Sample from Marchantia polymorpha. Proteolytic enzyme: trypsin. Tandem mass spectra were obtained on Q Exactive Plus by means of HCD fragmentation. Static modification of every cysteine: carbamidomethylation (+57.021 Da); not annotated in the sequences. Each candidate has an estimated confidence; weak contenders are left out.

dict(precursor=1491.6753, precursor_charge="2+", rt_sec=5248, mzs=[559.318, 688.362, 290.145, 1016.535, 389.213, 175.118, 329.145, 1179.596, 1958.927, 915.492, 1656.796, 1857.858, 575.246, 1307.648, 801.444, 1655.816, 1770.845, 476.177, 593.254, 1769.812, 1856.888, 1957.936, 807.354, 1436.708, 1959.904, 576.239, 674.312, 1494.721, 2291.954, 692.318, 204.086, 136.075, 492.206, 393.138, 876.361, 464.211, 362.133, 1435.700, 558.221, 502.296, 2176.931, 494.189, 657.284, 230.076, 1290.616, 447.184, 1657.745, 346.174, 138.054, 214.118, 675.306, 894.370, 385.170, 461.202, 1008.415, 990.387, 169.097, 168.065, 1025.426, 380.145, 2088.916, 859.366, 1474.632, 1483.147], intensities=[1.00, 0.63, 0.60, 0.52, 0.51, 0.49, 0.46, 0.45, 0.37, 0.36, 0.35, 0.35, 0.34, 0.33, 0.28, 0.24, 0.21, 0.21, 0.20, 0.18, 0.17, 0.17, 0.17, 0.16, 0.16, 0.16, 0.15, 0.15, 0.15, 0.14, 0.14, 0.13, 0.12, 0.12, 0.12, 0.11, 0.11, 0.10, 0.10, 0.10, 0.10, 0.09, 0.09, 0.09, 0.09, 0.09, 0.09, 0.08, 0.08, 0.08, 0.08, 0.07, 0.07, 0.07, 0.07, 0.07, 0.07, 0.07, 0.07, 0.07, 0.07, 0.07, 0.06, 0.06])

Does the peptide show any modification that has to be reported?
No, there is none to report.

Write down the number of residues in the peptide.
It contains 26 residues.

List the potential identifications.
VNDYTVDSMTSNYGQQYTNLEGLVDR, 99%

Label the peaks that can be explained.
175.12 y1 +R, 290.15 y2 +D, 389.21 y3 +V, 502.30 y4 +L, 559.32 y5 +G, 688.36 y6 +E, 801.44 y7 +L, 915.49 y8 +N, 1016.54 y9 +T, 1179.60 y10 +Y, 1307.65 y11 +Q, 1435.70 y12 +Q, 1655.82 y14 +YG, 1856.89 y16 +SN, 1957.94 y17 +T, 214.12 b2 +VN, 329.15 b3 +D, 492.21 b4 +Y, 593.25 b5 +T, 692.32 b6 +V, 807.35 b7 +D, 894.37 b8 +S, 1025.43 b9 +M, 1290.62 y11-NH3, 575.25 b5-H2O, 674.31 b6-H2O, 675.31 b6-NH3, 876.36 b8-H2O, 464.21 a4, 1483.15 precursor-NH3²⁺, 230.08 int ND, 362.13 int DYT-H2O, 380.15 int DYT, 393.14 int NDY, 494.19 int NDYT, 136.08 Y immonium, 1436.71 y12 13C, 1958.93 y17 13C